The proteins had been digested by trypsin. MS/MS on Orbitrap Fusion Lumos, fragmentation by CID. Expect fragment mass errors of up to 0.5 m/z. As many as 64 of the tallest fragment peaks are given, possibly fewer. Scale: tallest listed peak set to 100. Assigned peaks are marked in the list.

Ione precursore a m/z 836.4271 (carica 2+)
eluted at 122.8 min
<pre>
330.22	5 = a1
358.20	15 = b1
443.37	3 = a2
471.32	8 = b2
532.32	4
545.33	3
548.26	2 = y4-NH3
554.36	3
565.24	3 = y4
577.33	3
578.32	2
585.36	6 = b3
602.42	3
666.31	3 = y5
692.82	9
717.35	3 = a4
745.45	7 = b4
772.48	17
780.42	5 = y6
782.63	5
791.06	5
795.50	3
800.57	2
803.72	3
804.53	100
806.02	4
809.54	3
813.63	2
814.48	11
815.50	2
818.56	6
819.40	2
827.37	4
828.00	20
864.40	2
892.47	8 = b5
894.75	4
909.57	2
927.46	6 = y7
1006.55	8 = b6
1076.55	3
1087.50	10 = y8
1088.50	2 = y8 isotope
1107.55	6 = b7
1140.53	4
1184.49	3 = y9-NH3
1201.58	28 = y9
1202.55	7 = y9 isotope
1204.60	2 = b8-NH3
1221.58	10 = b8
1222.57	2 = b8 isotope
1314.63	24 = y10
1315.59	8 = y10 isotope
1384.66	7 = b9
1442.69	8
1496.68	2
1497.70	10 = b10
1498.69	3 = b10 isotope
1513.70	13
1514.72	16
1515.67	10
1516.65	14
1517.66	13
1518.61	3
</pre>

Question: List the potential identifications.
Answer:
1. [TMT6plex]-QINC[Carbamidomethyl]FNTNYLR, probability 99%

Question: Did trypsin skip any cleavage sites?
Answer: Zero missed sites.

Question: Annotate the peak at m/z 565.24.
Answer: m/z 565.24: y4, the last 4 residues (NYLR), charge 1+.

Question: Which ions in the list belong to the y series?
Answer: y4, y5, y6, y7, y8, y9 and y10.

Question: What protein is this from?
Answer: Extracellular matrix protein 1 (Ecm1, Q61508), residues 514 to 524; number of other genes with the same peptide: 2.